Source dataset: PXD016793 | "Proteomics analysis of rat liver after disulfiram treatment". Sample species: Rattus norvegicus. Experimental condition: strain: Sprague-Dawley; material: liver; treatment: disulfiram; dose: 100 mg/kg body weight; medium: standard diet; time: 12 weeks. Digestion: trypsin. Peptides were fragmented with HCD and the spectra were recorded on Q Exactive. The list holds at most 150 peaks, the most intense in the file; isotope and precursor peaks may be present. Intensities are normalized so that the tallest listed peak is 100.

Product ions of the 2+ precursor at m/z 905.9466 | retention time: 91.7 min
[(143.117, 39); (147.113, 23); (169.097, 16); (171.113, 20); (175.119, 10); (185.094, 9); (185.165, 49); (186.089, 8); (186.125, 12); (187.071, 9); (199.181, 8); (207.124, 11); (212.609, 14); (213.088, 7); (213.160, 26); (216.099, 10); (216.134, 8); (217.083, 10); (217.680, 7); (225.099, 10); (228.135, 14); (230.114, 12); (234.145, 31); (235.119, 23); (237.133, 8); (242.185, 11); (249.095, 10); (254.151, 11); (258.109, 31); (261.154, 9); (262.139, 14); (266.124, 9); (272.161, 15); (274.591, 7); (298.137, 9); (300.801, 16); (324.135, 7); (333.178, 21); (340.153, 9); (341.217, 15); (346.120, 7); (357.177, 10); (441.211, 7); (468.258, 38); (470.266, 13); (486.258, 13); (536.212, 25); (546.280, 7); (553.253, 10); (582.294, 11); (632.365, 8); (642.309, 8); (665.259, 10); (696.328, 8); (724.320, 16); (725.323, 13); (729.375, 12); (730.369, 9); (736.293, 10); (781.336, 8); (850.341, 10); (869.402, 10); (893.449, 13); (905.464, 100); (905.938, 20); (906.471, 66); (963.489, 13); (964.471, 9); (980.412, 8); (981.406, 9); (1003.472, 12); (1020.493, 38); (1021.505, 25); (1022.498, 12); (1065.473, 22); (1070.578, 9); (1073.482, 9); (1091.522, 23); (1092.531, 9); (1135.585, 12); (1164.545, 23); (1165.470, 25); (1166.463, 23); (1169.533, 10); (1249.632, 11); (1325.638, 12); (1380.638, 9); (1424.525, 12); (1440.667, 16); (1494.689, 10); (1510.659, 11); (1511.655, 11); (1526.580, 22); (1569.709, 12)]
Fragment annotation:
- y1 +K, 147.113
- y2 +D, 262.139
- y3 +A, 333.178
- y6 +SLV, 632.365
- y10, 1169.533
- y12 +GV, 1325.638
- y13 +N[Deamidated], 1440.667
- y14 +E, 1569.709
- b2 +IK, 242.185
- b4 +EN[Deamidated], 486.258
Possible peptides: {"IKEN[Deamidated]GVC[Carbamidomethyl]TEFSLVADK": "85%"}
PTMs: deamidation on N4 and carbamidomethylation on C7
Molecular formula: C78H127N19O28S
Monoisotopic mass: 1809.8819 Da
Mass error: -1.8 ppm
Matched intensity: 9%
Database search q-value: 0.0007
Species: Rattus norvegicus
Measured neutral mass: 1809.879 Da
Order not fixed by the main ion series: I1-K2, G5-V6, C7-F10, S11-V13